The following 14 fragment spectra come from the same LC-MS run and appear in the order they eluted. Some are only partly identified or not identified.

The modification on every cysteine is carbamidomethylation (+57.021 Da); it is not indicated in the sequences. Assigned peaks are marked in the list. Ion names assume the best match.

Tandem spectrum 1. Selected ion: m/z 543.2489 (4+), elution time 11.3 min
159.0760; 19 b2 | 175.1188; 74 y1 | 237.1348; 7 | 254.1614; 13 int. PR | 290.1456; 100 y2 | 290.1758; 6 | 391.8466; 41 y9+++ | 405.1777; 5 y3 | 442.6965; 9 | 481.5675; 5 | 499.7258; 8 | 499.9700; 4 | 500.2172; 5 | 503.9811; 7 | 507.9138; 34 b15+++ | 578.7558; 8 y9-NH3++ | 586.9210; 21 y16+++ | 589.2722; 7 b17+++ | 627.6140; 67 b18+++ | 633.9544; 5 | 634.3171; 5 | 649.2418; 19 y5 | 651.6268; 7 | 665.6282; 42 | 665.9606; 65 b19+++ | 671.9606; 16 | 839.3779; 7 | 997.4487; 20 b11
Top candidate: SAPRPGGGAMDRRPDEDDDR [0.90]

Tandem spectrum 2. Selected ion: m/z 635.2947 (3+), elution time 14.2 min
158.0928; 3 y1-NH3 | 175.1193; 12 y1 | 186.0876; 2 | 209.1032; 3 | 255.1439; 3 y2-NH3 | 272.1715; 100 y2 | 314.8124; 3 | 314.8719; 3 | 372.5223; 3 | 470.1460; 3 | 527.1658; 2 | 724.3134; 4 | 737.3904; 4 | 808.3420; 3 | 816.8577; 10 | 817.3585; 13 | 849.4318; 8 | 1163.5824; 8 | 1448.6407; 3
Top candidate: [Acetyl]-M[Oxidation]SEAALTPAFEEPEAPR [0.60]; or another sequence or form [0.40]

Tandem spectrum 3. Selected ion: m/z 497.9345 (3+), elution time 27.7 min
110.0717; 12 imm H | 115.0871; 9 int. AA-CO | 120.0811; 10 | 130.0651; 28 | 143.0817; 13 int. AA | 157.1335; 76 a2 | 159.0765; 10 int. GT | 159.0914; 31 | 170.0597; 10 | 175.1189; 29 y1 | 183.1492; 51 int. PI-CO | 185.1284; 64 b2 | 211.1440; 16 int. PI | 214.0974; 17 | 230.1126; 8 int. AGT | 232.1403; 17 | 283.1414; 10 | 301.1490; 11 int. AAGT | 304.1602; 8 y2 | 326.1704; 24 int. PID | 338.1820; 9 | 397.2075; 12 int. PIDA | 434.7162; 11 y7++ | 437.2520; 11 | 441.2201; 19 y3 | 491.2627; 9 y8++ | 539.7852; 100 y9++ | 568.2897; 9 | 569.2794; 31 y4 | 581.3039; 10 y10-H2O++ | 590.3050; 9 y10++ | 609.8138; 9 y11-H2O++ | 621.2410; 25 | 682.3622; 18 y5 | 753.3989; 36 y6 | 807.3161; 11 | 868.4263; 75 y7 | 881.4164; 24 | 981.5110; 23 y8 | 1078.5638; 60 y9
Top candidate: IAAGTPIDAIQHER [0.99]

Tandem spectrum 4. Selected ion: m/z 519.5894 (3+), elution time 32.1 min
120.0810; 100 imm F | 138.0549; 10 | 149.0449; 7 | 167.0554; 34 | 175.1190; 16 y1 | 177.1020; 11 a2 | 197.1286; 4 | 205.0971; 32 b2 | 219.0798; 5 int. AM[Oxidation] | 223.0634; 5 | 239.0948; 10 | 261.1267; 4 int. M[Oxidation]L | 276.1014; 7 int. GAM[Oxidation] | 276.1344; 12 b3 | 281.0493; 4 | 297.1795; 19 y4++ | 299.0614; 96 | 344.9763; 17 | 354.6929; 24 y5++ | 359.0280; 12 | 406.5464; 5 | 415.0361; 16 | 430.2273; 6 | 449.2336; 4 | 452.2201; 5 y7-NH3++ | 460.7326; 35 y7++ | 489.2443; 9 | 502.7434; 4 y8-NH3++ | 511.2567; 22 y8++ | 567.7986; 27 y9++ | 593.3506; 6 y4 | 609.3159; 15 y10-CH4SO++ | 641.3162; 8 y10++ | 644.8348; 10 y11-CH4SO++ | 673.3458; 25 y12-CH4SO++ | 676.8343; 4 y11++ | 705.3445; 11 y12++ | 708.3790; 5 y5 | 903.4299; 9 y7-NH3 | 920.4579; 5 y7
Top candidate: FGAM[Oxidation]LTPDDYVRR [0.99]

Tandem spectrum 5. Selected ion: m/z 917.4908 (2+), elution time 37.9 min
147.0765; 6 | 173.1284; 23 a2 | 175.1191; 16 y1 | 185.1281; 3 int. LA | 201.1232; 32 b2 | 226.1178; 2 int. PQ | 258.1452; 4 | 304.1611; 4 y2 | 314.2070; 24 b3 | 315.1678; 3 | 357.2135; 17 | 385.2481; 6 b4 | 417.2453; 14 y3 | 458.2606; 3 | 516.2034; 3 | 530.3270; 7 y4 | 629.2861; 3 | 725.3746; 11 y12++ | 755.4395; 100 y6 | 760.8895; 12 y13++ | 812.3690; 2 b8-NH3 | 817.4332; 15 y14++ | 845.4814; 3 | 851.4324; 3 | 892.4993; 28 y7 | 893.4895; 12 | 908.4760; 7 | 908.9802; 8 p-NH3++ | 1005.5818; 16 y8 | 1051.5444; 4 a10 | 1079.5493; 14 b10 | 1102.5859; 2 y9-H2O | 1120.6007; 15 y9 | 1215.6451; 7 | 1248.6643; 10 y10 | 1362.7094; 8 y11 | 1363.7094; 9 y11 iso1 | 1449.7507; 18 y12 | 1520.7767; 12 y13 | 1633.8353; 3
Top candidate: SILASNQDLHPQILER [0.99]

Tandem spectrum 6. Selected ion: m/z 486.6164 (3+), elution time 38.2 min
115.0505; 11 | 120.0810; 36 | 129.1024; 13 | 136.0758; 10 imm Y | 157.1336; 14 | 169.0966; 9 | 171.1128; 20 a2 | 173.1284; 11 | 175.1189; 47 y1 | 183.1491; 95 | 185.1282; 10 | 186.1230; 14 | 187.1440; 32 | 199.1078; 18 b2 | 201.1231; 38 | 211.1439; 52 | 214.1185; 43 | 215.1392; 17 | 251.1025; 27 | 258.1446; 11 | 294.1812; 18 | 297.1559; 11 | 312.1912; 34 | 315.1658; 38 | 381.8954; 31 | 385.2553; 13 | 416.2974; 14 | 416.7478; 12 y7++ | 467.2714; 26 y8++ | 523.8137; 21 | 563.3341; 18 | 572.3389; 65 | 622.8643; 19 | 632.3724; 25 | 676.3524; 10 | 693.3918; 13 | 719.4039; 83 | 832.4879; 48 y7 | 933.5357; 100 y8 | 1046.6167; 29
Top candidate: TPVARTRVAYPAR [0.90]

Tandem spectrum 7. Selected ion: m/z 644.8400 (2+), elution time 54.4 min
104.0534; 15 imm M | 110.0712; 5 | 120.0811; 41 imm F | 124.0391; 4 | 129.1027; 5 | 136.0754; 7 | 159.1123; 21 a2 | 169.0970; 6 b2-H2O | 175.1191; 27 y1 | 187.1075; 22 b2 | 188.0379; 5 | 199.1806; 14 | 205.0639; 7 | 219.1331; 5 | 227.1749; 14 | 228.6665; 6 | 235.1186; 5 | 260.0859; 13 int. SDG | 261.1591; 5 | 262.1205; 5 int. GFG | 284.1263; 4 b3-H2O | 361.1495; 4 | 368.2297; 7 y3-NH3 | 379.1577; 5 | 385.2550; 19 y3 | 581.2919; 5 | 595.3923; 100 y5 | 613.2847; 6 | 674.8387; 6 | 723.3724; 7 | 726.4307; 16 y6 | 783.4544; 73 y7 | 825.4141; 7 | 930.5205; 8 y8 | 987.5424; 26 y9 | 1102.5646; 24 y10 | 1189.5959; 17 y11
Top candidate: VSDGFGMPLPIR [0.99]

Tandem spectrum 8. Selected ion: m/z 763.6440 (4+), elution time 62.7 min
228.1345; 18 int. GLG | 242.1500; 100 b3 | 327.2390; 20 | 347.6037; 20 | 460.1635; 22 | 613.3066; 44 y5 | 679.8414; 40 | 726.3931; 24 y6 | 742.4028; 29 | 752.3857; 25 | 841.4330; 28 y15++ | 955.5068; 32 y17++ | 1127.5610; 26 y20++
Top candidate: ALGLGTDGLTDQDIAQIKDTAEVITHAER [0.60]; or another sequence or form [0.40]

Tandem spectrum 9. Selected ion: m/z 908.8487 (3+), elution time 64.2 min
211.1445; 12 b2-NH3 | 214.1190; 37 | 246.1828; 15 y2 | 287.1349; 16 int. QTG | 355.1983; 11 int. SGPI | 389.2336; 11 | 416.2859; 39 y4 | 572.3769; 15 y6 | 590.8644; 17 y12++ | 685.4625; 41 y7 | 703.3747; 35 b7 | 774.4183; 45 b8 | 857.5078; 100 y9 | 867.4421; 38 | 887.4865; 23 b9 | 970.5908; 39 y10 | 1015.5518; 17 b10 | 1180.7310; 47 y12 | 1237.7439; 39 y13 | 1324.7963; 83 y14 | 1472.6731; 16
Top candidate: KVADAAFALQTGQVSGPIIGDLGVAVVK [0.90]

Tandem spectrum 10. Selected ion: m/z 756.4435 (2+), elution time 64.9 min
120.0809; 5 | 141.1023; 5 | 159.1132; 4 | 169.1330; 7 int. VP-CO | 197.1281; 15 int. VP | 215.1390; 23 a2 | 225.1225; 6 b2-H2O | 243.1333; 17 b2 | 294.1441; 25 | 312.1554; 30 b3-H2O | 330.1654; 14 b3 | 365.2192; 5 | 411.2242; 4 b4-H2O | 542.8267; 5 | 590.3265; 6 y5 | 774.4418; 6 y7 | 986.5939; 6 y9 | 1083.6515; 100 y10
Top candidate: ELSVPVIALSQLSR [0.90]

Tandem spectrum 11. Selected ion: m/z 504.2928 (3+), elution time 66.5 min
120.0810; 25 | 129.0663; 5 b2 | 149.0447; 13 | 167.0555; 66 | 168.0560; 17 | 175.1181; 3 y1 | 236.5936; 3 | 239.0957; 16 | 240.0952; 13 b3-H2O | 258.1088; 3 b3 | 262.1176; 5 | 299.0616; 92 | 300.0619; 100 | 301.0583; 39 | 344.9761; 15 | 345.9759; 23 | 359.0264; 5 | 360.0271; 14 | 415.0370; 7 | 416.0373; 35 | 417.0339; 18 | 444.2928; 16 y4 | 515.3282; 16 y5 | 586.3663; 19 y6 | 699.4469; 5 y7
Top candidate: GAELDAAALIAAGVIR [0.90]

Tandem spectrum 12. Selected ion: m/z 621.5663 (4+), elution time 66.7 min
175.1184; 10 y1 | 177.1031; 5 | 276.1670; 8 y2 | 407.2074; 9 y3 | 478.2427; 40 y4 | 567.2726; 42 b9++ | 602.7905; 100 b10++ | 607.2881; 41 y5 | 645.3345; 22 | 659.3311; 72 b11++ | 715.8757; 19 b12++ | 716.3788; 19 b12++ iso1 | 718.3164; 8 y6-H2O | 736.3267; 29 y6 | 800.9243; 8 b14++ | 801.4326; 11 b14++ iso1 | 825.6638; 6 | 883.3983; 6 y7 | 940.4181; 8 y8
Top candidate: RVEFFTSHEALLLGFEEAMTR [0.99]

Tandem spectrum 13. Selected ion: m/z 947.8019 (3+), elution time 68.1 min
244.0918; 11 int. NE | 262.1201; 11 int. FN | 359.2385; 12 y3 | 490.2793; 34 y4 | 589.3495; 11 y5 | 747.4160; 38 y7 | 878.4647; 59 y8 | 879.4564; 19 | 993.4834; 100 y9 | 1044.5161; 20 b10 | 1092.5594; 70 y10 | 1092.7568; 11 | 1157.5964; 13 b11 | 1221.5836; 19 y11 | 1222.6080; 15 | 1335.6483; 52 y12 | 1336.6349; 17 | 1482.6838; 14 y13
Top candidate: LKEAQNSAAMLTTFNEVDMSAVMALR [0.90]

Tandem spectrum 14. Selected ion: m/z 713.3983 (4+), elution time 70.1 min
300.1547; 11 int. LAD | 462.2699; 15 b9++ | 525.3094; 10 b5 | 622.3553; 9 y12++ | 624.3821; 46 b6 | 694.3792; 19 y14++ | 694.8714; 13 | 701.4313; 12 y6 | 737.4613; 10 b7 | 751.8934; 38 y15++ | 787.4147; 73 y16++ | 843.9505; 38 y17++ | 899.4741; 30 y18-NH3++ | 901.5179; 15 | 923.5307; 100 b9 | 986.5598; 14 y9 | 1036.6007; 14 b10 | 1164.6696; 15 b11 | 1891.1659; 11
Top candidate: RTPGLVLADIQLADGSSGIDAVKDILGR [0.90]

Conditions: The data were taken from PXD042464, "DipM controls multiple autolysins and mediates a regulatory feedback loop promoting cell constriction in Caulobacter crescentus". Sample from Caulobacter vibrioides. The sample: strain: NA1000 derivative; material: cells; extract: anti-FLAG co-immunoprecipitation after formaldehyde crosslinking. Protease for the digest: trypsin. Spectra were recorded on Q Exactive Plus using HCD fragmentation.